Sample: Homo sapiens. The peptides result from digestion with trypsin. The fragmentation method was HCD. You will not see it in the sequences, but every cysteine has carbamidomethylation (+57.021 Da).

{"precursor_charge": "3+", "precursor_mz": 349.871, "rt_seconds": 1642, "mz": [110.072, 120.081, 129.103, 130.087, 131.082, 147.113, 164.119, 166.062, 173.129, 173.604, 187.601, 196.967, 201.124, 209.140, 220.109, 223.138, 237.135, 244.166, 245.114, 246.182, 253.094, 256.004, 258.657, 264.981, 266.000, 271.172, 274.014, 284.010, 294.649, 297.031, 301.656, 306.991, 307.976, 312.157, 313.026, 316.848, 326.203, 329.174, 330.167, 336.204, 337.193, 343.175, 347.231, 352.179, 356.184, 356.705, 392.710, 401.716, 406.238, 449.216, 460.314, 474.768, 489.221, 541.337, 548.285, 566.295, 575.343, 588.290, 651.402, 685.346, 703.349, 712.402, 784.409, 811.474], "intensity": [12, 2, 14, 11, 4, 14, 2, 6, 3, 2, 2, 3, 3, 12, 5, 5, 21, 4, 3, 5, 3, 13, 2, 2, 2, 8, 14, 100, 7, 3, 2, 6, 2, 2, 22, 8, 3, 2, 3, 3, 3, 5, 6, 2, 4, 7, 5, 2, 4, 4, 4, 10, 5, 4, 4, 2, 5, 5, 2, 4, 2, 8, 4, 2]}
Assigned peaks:
  147.11 y1 +K
  246.18 y2 +V
  347.23 y3 +T
  460.31 y4 +L
  575.34 y5 +D
  712.40 y6 +H
  356.71 y6²⁺
  811.47 y7 +V
  406.24 y7²⁺
  474.77 y8²⁺ +H
  316.85 y8³⁺
  237.14 b2 +VH
  336.20 b3 +V
  588.29 b5 +HD
  294.65 b5²⁺
  401.72 b7²⁺ +LT
  129.10 y1-H2O
  130.09 y1-NH3
  784.41 b7-H2O
  392.71 b7-H2O²⁺
  209.14 a2
  312.16 internal DLT-H2O
  330.17 internal DLT
  489.22 internal HVHD
  110.07 imm H
First choice: VHVHDLTVK (very high)
Modified residues: none
Chemical formula: C47H78N14O13
Calculated mass: 1046.5873 Da
Cleavages seen: 8 of 8
Source protein: WD and tetratricopeptide repeats protein 1 (WDTC1, Q8N5D0)
Protein positions: 116-124
Protein's organism: Homo sapiens
Precursor neutral mass: 1046.591 Da
Stretches of unproven order: none